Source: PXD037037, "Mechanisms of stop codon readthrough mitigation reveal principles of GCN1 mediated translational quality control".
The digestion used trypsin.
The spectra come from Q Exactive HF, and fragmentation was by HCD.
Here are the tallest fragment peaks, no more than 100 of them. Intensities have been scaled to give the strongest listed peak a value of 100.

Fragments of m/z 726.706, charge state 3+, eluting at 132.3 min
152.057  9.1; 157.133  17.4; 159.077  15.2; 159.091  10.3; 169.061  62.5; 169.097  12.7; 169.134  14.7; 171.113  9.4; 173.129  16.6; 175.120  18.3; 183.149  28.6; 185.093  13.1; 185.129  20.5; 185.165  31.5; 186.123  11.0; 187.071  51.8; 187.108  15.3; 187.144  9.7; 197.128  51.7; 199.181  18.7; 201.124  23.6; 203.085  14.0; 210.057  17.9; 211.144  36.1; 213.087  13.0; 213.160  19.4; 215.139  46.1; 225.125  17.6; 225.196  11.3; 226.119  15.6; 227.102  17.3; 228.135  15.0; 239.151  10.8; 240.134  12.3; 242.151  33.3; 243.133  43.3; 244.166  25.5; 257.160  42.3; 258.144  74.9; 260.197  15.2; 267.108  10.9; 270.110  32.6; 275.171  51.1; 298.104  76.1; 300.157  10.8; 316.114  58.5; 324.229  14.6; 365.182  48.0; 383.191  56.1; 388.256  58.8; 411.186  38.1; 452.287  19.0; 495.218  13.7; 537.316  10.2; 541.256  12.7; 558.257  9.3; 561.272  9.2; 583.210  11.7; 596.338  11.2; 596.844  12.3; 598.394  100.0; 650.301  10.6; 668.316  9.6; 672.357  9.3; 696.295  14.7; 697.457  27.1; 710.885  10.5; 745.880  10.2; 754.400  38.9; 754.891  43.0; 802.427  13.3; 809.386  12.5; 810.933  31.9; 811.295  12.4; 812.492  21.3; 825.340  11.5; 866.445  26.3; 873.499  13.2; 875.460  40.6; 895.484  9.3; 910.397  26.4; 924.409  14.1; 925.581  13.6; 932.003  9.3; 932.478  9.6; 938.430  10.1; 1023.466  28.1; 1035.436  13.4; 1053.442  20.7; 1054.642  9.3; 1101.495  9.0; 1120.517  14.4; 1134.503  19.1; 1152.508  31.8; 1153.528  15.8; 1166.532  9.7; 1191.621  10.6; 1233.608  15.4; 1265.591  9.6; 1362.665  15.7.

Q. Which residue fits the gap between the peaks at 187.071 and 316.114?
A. The difference is 129.043, which corresponds to glutamate (E), residue mass 129.043.

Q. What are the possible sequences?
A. EGEIELSNDHELDVPILQK
Confidence in the match: near certain

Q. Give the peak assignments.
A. 275.171 is y2+, 388.256 is y3+, 598.394 is y5+, 697.457 is y6+, 812.492 is y7+, 925.581 is y8+, 596.338 is y10++, 710.885 is y12++, 754.400 is y13++, 810.933 is y14++, 875.460 is y15++, 932.003 is y16++, 187.071 is b2+, 316.114 is b3+, 257.160 is y2-H2O+, 258.144 is y2-NH3+, 745.880 is y13-NH3++, 802.427 is y14-NH3++, 866.445 is y15-H2O++, 169.061 is b2-H2O+, 298.104 is b3-H2O+, 411.186 is b4-H2O+, 159.077 is a2+, 300.157 is internal-GEI, 324.229 is internal-PIL, 452.287 is internal-PILQ, 495.218 is internal-DHEL, 596.844 is y10++ M+1